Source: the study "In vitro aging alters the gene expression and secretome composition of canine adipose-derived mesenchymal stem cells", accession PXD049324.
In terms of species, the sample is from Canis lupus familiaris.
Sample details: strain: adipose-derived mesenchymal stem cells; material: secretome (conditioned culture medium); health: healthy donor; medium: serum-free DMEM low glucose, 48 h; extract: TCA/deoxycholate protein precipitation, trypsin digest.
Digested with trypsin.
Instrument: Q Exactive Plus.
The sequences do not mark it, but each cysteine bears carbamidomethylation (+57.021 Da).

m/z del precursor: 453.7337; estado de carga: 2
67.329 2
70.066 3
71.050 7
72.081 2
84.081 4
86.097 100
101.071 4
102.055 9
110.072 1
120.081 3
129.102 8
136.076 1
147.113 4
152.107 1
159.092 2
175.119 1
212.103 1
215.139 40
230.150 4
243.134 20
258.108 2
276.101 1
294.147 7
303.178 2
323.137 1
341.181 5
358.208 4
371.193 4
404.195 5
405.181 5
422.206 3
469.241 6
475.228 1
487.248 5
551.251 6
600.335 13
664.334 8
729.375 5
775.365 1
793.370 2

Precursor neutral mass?
The expression (m/z − 1.00728) × 2 evaluates to 905.453 Da.

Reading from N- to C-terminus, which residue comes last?
Lysine (K)

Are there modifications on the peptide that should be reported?
Yes. To be listed: oxidation on M6.

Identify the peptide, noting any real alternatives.
LEIEQM[+15.9949]K, 99%

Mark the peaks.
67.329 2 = unassigned
70.066 3 = unassigned
71.050 7 = unassigned
72.081 2 = unassigned
84.081 4 = K-NH3 immonium
86.097 100 = L/I immonium
101.071 4 = Q immonium
102.055 9 = E immonium
110.072 1 = unassigned
120.081 3 = unassigned
129.102 8 = y1-H2O
136.076 1 = unassigned
147.113 4 = y1
152.107 1 = unassigned
159.092 2 = unassigned
175.119 1 = unassigned
212.103 1 = unassigned
215.139 40 = a2
230.150 4 = y2-CH4SO
243.134 20 = b2
258.108 2 = int. EQ
276.101 1 = int. QM[+15.9949]
294.147 7 = y2
303.178 2 = unassigned
323.137 1 = unassigned
341.181 5 = unassigned
358.208 4 = y3-CH4SO
371.193 4 = int. IEQ
404.195 5 = y3-H2O
405.181 5 = y3-NH3
422.206 3 = y3
469.241 6 = unassigned
475.228 1 = unassigned
487.248 5 = y4-CH4SO
551.251 6 = y4
600.335 13 = y5-CH4SO
664.334 8 = y5
729.375 5 = y6-CH4SO
775.365 1 = y6-H2O
793.370 2 = y6

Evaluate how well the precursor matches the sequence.
Since the calculated m/z is 453.7337, the error works out to 0.0 ppm.